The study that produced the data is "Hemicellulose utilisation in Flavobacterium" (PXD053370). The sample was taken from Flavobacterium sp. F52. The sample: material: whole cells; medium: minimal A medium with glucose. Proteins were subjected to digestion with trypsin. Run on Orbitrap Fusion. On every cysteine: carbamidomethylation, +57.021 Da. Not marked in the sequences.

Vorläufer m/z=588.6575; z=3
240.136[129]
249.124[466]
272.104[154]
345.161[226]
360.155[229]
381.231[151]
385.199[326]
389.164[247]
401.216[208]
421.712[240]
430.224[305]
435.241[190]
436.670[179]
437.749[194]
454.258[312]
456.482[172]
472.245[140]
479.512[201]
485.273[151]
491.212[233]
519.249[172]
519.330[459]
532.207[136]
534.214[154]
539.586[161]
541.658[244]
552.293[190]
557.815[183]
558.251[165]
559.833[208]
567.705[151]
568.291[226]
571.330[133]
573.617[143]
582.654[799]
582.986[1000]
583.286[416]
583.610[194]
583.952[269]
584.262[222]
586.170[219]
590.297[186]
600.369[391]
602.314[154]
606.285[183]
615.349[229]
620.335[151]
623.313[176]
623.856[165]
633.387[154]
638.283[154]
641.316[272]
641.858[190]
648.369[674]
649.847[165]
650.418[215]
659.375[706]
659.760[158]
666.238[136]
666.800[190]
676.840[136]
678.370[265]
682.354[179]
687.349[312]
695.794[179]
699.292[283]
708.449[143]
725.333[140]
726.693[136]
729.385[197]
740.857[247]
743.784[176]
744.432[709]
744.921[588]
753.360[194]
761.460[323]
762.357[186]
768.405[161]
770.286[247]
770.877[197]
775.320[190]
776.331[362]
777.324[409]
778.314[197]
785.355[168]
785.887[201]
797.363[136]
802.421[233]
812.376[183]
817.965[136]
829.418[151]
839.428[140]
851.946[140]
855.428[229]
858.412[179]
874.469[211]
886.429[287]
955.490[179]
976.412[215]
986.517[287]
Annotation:
y4 519.330
y5 648.369
y6 761.460
y6++ 381.231
y10++ 623.856
y11++ 659.375
y13++ 744.432
y14++ 817.965
b11++ 623.313
y10-NH3++ 615.349
b8-H2O 886.429
a2 249.124
precursor-H2O+++ 582.654
precursor-NH3+++ 582.986
Call: EFGLAEKEVLEIMKK
Estimated confidence: very high
Mods: none; Molecular formula: C80H134N18O24S; Monoisotopic mass: 1762.9539 Da; Precursor error: -1.8 ppm; Share of listed intensity explained: 26%; Neutral mass: 1762.951 Da; Order taken from the database: G3-L4, E6-V9, I12-K15